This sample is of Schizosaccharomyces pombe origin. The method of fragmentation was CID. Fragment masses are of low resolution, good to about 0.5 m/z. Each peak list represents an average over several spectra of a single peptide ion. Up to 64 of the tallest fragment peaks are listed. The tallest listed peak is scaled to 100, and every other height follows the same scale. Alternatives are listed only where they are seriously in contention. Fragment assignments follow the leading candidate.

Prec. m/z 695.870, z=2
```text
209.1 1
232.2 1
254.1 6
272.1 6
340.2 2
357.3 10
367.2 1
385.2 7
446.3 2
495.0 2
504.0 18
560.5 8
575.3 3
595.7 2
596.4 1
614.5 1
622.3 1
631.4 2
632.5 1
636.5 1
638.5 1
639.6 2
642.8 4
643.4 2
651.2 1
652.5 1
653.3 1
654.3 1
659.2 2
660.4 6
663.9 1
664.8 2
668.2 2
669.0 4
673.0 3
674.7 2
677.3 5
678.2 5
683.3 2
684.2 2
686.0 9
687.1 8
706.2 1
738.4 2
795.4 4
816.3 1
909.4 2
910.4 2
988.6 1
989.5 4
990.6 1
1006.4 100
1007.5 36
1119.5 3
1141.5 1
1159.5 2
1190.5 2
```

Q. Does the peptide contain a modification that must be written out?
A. No, none.

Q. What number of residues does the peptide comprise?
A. A total of 13 residues.

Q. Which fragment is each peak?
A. 446.3 = y4; 575.3 = y5 +E; 795.4 = y7 +GY; 909.4 = y8 +N; 1006.4 = y9 +P; 504.0 = y9++; 1119.5 = y10 +L; 560.5 = y10++; 595.7 = y11++ +A; 272.1 = b3 +LSA; 385.2 = b4 +L; 989.5 = y9-NH3; 254.1 = b3-H2O; 357.3 = a4; 910.4 = y8 13C; 990.6 = y9-NH3 13C; 1007.5 = y9 13C

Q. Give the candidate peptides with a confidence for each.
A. LSALPNGYETIGR (99%)

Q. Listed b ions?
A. b3 and b4.